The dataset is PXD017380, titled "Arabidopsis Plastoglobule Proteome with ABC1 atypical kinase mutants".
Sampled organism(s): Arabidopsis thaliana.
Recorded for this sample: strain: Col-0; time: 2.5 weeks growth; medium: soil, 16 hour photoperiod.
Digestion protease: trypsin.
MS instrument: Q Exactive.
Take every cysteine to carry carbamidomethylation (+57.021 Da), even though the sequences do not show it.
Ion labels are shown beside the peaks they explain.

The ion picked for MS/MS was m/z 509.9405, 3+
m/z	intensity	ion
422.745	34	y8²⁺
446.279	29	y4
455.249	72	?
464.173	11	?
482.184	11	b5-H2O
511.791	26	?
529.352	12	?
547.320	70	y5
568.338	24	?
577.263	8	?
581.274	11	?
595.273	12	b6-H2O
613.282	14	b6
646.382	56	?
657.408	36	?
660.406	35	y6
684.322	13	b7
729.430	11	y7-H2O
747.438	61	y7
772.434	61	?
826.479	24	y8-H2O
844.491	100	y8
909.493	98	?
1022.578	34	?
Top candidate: EGEPSIAPSLTLTGR [high]
PTMs: none
Molecular formula: C65H110N18O24
Calculated mass: 1526.7940 Da
Mass error: +3.7 ppm
Explained intensity: 48%
Bond coverage: 6 of 14
Precursor neutral mass: 1526.800 Da
Stretches of unproven order: E1-I6, L12-R15